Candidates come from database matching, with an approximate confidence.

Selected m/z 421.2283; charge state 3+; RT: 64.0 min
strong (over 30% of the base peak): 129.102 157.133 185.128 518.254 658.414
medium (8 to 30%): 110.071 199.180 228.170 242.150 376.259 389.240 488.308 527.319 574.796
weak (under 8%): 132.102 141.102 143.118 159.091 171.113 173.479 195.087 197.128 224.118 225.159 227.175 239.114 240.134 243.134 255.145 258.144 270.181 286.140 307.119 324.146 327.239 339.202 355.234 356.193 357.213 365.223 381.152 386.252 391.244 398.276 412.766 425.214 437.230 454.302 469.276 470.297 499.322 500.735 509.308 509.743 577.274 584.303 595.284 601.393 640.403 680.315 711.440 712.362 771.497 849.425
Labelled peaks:
  255.15 y2 +HV
  356.19 y3 +T
  469.28 y4 +I
  584.30 y5 +D
  712.36 y7 +GA
  849.43 y8 +H
  425.21 y8²⁺
  518.25 y9²⁺ +W
  574.80 y10²⁺ +L
  227.18 b2 +LL
  199.18 a2
  110.07 H immonium
  159.09 W immonium
First choice: LLWHGADITHV
Assignment confidence: 99%
PTMs: none | Bond coverage: 8 of 10 | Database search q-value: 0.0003 | Protein: Ankyrin repeat domain-containing protein 42 (ANKRD42, Q8N9B4) | Neutral mass: 1260.663 Da

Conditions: Sample species: Homo sapiens. Sample details: run type: fraction series; strain: SK-N-MC expressing HLA-A*02:01; material: cells; health: Ewing sarcoma; treatment: interferon gamma; dose: 100 IU/mL; time: 24 h; extract: HLA class I peptides (bb7.2 immunoprecipitation); fraction: 3. Sample preparation did not include digestion with a protease. The measurements used Orbitrap Fusion as the mass spectrometer and HCD for fragmentation.